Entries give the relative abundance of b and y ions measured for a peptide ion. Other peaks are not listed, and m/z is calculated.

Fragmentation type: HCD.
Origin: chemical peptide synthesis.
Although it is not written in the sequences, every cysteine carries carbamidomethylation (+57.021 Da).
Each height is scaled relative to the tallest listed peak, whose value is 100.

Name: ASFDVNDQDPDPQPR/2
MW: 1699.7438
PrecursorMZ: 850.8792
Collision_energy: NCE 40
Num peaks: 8
159.0764 6 b2
175.1190 3 y1
272.1717 12 y2
421.1718 7 b4
497.2831 100 y4
709.3628 13 y6
952.4483 1 y8
1181.5182 2 y10

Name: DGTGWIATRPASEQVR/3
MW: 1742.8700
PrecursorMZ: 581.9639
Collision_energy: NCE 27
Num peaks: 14
173.0557 3 b2
175.1190 1 y1
274.1034 5 b3
331.1248 3 b4
393.7089 1 y7^2+
471.7594 3 y8^2+
517.2042 6 b5
522.2833 13 y9^2+
557.8018 68 y10^2+
614.3439 100 y11^2+
630.2882 2 b6
707.3835 37 y12^2+
735.8942 61 y13^2+
786.4105 13 y7

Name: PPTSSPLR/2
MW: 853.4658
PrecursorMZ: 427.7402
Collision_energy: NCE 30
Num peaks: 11
175.1190 9 y1
195.1128 5 b2
296.1605 1 b3
379.2138 73 y7^2+
385.2558 6 y3
470.2245 3 b5
472.2878 8 y4
559.3198 38 y5
660.3675 54 y6
680.3614 2 b7
757.4203 100 y7

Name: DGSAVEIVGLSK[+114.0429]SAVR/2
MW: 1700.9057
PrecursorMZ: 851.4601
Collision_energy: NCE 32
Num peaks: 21
173.0557 2 b2
175.1190 7 y1
260.0877 12 b3
274.1874 2 y2
331.1248 21 b4
345.2245 3 y3
430.1932 14 b5
432.2565 6 y4
515.8038 2 y9^2+
559.2358 21 b6
672.3199 9 b7
674.3944 6 y5
761.4265 27 y6
771.3883 2 b8
828.4098 2 b9
874.5105 16 y7
931.5320 100 y8
1030.6003 80 y9
1143.6844 37 y10
1272.7271 51 y11
1371.7954 11 y12

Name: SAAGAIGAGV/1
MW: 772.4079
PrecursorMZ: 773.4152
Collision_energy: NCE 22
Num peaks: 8
358.1721 27 b5
416.2504 41 y5
471.2562 100 b6
528.2776 42 b7
544.3090 12 y7
599.3148 95 b8
615.3461 19 y8
656.3362 91 b9

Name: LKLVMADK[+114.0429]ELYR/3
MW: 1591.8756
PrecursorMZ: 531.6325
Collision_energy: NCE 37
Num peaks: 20
175.1190 52 y1
242.1863 36 b2
338.1823 52 y2
355.2704 18 b3
411.7271 8 y5^2+
451.2664 72 y3
454.3388 5 b4
469.2405 5 y6^2+
504.7591 9 y7^2+
570.2793 6 y8^2+
580.3090 100 y4
585.3793 6 b5
656.4164 5 b6
740.4030 7 y11^2+
771.4433 8 b7
822.4468 42 y5
937.4738 43 y6
1008.5109 58 y7
1139.5514 60 y8
1238.6198 14 y9

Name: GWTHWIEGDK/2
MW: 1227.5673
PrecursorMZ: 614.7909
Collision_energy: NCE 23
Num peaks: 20
147.1128 26 y1
244.1080 40 b2
262.1397 6 y2
319.1612 39 y3
345.1557 10 b3
442.7167 43 y7^2+
448.2038 21 y4
482.2146 22 b4
484.2247 9 b8^2+
493.2405 100 y8^2+
561.2878 29 y5
586.2802 11 y9^2+
668.2939 16 b5
747.3672 47 y6
781.3780 15 b6
884.4261 46 y7
910.4206 23 b7
967.4421 5 b8
985.4738 42 y8
1082.4690 25 b9

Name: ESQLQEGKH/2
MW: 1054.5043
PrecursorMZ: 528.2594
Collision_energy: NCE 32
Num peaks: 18
156.0768 100 y1
217.0819 7 b2
284.1717 6 y2
299.6508 2 y5^2+
341.1932 32 y3
345.1405 17 b3
356.1928 6 y6^2+
420.2221 10 y7^2+
458.2245 6 b4
463.7382 27 y8^2+
470.2358 34 y4
586.2831 3 b5
598.2944 34 y5
711.3784 50 y6
715.3257 1 b6
839.4370 9 y7
900.4421 1 b8
926.4690 5 y8

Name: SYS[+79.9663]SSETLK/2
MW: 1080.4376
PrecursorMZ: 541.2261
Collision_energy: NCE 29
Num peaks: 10
147.1128 33 y1
251.1026 62 b2
260.1969 15 y2
361.2445 17 y3
418.1010 6 b3
490.2871 9 y4
497.7101 13 y8^2+
577.3192 25 y5
664.3512 47 y6
831.3495 100 y7